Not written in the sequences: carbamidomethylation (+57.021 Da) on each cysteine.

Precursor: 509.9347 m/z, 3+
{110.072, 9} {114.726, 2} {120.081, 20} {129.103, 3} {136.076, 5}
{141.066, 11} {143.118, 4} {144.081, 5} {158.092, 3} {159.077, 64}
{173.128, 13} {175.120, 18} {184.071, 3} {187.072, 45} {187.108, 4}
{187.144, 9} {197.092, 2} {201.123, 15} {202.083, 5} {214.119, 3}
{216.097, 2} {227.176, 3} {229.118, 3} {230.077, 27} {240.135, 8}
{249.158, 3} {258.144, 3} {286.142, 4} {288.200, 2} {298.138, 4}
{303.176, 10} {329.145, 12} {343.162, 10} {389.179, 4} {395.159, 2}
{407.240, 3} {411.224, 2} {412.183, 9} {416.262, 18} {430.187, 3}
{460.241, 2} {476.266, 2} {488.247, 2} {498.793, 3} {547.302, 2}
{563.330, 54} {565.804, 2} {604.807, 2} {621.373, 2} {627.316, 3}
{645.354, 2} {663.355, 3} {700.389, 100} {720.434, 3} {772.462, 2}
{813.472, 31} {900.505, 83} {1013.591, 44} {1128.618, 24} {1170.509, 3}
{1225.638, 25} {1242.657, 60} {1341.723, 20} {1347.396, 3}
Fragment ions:
700.389	y5
900.505	y7
159.077	a2
1242.657	y10
563.330	y4
187.072	b2
1013.591	y8
813.472	y6
230.077	int ND
1128.618	y9
1341.723	y11
120.081	immonium F
416.262	y3
175.120	y1
201.123	int LS
173.128	int LS-CO
329.145	int VND
343.162	int NDL
303.176	y2
110.072	immonium H
202.083	int ND-CO
286.142	b3
214.119	int VN
158.092	y1-NH3
407.240	y6^2
229.118	int DL
258.144	a3
604.807	b11-NH3^2
Candidates, best first:
1) DAVNDLSLHFLQR - 99%
Calculated mass: 1526.7841 Da
Mass error: -1.2 ppm
Backbone bonds with an ion: 11 of 12
Protein match: T-complex protein 1 subunit delta (SMACR_00605, A0A8S8ZHD3)
Protein's organism: Sordaria macrospora
Measured neutral mass: 1526.782 Da

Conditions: Derived from Sordaria macrospora. Experimental condition: material: mycelium; medium: biomalt maize medium (BMM), liquid; time: 3 days growth; extract: anti-TagRFP-T pulldown, in-gel tryptic digest. Peptides were generated by digestion with trypsin. The instrument was Q Exactive HF. Fragment peaks have been charge-reduced to 1+ wherever their charge could be determined.